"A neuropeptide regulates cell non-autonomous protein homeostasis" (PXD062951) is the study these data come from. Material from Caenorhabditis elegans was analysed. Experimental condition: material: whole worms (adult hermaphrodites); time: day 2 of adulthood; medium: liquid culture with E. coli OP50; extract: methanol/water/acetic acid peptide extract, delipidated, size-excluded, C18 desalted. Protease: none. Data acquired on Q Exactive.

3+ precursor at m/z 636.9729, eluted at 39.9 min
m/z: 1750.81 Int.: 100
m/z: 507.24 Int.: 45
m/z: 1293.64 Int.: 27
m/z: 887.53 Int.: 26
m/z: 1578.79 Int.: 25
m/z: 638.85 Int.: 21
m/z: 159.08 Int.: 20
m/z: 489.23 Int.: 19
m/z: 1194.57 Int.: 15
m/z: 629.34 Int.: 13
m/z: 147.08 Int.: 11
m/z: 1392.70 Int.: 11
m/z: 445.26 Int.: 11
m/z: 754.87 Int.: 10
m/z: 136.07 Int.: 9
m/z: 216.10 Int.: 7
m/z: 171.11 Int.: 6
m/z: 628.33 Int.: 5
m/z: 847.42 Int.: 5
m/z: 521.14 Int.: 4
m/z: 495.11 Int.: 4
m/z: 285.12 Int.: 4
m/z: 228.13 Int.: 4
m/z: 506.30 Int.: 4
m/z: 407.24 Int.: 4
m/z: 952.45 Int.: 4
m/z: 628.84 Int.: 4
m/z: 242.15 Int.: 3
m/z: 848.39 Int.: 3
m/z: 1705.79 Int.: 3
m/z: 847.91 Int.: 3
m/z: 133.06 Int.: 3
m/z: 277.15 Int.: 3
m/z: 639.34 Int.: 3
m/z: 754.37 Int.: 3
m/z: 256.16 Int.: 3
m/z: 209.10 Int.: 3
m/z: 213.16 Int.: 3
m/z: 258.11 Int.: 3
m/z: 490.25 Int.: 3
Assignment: SAGDADVVIEARSGPQAHE
Reliability: 0.99
Elemental formula: C78H125N25O31
Monoisotopic mass: 1907.8973 Da
Matched intensity: 49%
Cleavages seen: 9 of 18
Protein match: Neuropeptide-Like Protein (nlp-20, Q94233)
Position in protein: 55-73
Precursor neutral mass: 1907.897 Da
Order not fixed by the main ion series: S1-A2, I9-E10, A11-A17, H18-E19
Annotation: {"1750.81": "y17", "1293.64": "y12", "1578.79": "y15", "159.08": "b2", "1194.57": "y11", "1392.70": "y13", "216.10": "b3", "847.42": "y16^2", "285.12": "y2", "952.45": "y9", "754.37": "y14^2", "209.10": "internal AH", "213.16": "internal VI"}